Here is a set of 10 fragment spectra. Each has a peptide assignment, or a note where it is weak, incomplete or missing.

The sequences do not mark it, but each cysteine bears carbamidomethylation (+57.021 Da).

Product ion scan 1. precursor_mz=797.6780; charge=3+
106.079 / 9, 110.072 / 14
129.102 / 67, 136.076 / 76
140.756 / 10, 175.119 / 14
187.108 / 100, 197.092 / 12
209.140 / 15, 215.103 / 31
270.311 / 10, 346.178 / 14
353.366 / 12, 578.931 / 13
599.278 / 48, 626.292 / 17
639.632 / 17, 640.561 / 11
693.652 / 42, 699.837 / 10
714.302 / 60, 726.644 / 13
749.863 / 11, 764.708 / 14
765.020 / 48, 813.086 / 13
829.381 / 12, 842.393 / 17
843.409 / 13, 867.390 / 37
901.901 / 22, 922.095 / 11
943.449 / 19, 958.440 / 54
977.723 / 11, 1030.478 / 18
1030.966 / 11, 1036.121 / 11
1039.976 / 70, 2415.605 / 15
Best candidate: DVYLS[+79.9663]PRDDGYSTKDSYSSR
ID confidence: very strong, 99%
Modifications: phosphorylation on S5
Precursor mass error: +2.4 ppm
Bond coverage: 8 of 19
Residues the ladder does not order: D1-V2, Y3-S5, P6-Y11, S16-S19
Assigned peaks:
106.079 / 9 n/a, 110.072 / 14 n/a
129.102 / 67 n/a, 136.076 / 76 imm. Y
140.756 / 10 n/a, 175.119 / 14 y1
187.108 / 100 a2, 197.092 / 12 b2-H2O
209.140 / 15 n/a, 215.103 / 31 b2
270.311 / 10 n/a, 346.178 / 14 n/a
353.366 / 12 n/a, 578.931 / 13 n/a
599.278 / 48 y5, 626.292 / 17 n/a
639.632 / 17 n/a, 640.561 / 11 n/a
693.652 / 42 n/a, 699.837 / 10 n/a
714.302 / 60 y6, 726.644 / 13 n/a
749.863 / 11 n/a, 764.708 / 14 n/a
765.020 / 48 precursor-H3PO4+++, 813.086 / 13 n/a
829.381 / 12 n/a, 842.393 / 17 y7
843.409 / 13 y7 13C, 867.390 / 37 y15++
901.901 / 22 y16-H3PO4++, 922.095 / 11 n/a
943.449 / 19 y8, 958.440 / 54 y17-H3PO4++
977.723 / 11 n/a, 1030.478 / 18 y9
1030.966 / 11 n/a, 1036.121 / 11 n/a
1039.976 / 70 y18-H3PO4++, 2415.605 / 15 n/a

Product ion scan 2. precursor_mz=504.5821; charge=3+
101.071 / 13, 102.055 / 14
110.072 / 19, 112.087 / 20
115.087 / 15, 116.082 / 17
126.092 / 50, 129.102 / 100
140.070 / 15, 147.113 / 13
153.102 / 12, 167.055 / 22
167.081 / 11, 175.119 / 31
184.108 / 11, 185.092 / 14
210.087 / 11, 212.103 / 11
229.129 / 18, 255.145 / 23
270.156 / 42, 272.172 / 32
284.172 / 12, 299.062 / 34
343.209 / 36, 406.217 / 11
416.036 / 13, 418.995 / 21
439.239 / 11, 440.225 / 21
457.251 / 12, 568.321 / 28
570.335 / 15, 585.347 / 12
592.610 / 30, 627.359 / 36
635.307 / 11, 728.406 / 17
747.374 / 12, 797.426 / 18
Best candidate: no confident match

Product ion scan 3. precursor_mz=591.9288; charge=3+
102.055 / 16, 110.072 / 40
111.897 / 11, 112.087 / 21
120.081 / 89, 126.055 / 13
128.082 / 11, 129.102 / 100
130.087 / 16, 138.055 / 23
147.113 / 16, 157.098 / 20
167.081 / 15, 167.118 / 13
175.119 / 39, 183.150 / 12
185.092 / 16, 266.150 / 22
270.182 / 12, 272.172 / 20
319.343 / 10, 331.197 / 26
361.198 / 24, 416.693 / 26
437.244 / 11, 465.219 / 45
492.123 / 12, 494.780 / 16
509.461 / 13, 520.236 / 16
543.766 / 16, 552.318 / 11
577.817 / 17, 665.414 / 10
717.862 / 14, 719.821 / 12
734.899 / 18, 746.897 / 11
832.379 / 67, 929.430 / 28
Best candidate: no confident match

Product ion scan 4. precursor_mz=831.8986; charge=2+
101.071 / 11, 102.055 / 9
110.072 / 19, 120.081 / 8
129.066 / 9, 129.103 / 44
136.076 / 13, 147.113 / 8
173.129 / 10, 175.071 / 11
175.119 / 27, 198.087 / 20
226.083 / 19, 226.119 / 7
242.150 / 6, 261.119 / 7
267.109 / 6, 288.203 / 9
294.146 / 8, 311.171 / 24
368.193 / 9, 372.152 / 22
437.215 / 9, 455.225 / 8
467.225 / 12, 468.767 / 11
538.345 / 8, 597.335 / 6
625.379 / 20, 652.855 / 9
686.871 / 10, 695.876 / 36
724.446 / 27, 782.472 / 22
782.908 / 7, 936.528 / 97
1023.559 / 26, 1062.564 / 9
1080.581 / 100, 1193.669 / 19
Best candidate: SSS[+79.9663]QLGSPDVSHLIR
ID confidence: strong, 95%
Modifications: phosphorylation on S3
Precursor mass error: +3.1 ppm
Bond coverage: 10 of 14
Protein match: Protein TANC2 (TANC2, Q9HCD6)
Residues the ladder does not order: S3-Q4, P8-D9, H12-L13
Assigned peaks:
101.071 / 11 imm. Q, 102.055 / 9 n/a
110.072 / 19 imm. H, 120.081 / 8 n/a
129.066 / 9 n/a, 129.103 / 44 n/a
136.076 / 13 n/a, 147.113 / 8 n/a
173.129 / 10 n/a, 175.071 / 11 b2
175.119 / 27 y1, 198.087 / 20 n/a
226.083 / 19 n/a, 226.119 / 7 n/a
242.150 / 6 internal QL, 261.119 / 7 n/a
267.109 / 6 n/a, 288.203 / 9 y2
294.146 / 8 n/a, 311.171 / 24 n/a
368.193 / 9 n/a, 372.152 / 22 b4-H3PO4
437.215 / 9 n/a, 455.225 / 8 n/a
467.225 / 12 n/a, 468.767 / 11 y8++
538.345 / 8 y4, 597.335 / 6 y11++
625.379 / 20 y5, 652.855 / 9 y12-NH3++
686.871 / 10 n/a, 695.876 / 36 n/a
724.446 / 27 y6, 782.472 / 22 n/a
782.908 / 7 precursor-H3PO4++, 936.528 / 97 y8
1023.559 / 26 y9, 1062.564 / 9 y10-H2O
1080.581 / 100 y10, 1193.669 / 19 y11

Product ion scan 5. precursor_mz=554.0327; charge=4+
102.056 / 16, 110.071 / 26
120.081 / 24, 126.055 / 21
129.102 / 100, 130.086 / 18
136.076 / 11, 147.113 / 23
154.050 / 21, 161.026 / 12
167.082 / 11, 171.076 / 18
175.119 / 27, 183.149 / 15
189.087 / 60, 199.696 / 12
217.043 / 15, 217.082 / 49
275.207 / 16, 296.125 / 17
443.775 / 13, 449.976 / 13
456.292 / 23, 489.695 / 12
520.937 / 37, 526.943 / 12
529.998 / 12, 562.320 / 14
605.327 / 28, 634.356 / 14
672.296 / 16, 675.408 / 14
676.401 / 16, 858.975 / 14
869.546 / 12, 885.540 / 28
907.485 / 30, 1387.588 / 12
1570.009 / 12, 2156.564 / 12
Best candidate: unidentified

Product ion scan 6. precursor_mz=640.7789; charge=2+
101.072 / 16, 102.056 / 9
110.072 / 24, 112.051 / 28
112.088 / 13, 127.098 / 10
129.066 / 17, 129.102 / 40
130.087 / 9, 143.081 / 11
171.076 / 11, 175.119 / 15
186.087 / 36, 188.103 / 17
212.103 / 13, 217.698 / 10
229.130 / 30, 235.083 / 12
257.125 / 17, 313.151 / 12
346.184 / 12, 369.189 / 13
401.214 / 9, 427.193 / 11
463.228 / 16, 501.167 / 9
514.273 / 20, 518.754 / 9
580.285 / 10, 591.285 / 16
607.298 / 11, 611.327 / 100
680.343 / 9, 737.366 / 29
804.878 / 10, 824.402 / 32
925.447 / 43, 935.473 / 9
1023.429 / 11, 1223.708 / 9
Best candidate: unknown

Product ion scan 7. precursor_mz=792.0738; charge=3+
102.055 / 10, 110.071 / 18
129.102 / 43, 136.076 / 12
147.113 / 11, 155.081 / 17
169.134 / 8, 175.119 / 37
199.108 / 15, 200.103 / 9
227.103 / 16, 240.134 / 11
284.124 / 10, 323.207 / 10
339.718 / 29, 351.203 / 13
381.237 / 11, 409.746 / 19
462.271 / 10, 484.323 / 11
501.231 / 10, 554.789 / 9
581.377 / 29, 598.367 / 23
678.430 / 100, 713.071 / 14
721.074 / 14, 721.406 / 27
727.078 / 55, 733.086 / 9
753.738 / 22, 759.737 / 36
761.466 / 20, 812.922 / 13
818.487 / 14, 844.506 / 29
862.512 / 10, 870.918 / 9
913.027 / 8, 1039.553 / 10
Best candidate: none found

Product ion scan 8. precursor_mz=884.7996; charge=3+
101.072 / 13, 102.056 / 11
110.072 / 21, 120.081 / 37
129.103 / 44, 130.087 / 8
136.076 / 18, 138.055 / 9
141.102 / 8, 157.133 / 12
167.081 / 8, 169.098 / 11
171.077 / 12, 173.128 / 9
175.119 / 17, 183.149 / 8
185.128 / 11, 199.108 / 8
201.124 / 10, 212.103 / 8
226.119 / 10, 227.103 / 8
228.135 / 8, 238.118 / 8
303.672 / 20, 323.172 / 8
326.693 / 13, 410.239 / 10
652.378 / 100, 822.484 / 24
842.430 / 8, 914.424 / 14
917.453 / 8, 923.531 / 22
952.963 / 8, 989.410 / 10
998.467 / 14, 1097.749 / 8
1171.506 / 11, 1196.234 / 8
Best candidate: no peptide assigned

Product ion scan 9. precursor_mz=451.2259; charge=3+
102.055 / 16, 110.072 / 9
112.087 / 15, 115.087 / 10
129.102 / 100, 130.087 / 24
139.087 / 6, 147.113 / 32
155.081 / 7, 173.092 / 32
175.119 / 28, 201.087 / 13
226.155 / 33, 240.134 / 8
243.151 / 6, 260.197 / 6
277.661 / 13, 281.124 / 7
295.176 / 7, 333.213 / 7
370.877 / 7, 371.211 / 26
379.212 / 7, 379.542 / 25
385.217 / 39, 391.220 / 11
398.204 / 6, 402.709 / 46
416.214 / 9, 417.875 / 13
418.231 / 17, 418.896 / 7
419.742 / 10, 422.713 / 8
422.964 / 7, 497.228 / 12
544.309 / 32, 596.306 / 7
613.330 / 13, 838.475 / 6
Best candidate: AEKSPKS[+79.9663]PNSVK
ID confidence: very strong, 99%
Modifications: phosphorylation on S7
Precursor mass error: +1.1 ppm
Bond coverage: 5 of 11
Protein match: Terminal uridylyltransferase 4 (TUT4, Q5TAX3)
Residues the ladder does not order: A1-E2, K3-S4, P5-S7, P8-N9, S10-V11
Assigned peaks:
102.055 / 16 imm. E, 110.072 / 9 n/a
112.087 / 15 n/a, 115.087 / 10 n/a
129.102 / 100 y1-H2O, 130.087 / 24 y1-NH3
139.087 / 6 n/a, 147.113 / 32 y1
155.081 / 7 n/a, 173.092 / 32 a2
175.119 / 28 n/a, 201.087 / 13 b2
226.155 / 33 n/a, 240.134 / 8 n/a
243.151 / 6 n/a, 260.197 / 6 n/a
277.661 / 13 n/a, 281.124 / 7 n/a
295.176 / 7 n/a, 333.213 / 7 y3
370.877 / 7 n/a, 371.211 / 26 n/a
379.212 / 7 n/a, 379.542 / 25 n/a
385.217 / 39 n/a, 391.220 / 11 n/a
398.204 / 6 b4-H2O, 402.709 / 46 n/a
416.214 / 9 b4, 417.875 / 13 n/a
418.231 / 17 n/a, 418.896 / 7 n/a
419.742 / 10 y8-H3PO4++, 422.713 / 8 n/a
422.964 / 7 n/a, 497.228 / 12 n/a
544.309 / 32 y5, 596.306 / 7 n/a
613.330 / 13 y6-H3PO4, 838.475 / 6 y8-H3PO4

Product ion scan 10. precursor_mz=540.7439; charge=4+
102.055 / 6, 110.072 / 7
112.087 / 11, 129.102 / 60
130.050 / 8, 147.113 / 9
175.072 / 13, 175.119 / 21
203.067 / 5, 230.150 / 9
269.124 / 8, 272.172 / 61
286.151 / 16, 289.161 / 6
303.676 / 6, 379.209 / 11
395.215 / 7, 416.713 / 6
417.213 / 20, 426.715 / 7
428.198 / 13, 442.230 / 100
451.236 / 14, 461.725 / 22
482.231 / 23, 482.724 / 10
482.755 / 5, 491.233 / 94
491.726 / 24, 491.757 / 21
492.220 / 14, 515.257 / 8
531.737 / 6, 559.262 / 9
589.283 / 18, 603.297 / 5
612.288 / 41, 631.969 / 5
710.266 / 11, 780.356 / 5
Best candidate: unassigned

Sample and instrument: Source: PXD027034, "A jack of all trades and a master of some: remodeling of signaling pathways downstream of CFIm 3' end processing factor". The sample material stems from Homo sapiens. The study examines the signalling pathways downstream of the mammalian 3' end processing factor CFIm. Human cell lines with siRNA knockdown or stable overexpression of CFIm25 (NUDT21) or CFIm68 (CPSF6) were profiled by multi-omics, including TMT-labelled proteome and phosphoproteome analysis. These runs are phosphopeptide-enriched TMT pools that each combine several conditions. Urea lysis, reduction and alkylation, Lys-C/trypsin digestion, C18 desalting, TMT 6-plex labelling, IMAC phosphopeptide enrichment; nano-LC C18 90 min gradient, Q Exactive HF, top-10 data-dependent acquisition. Instrument used: Q Exactive HF.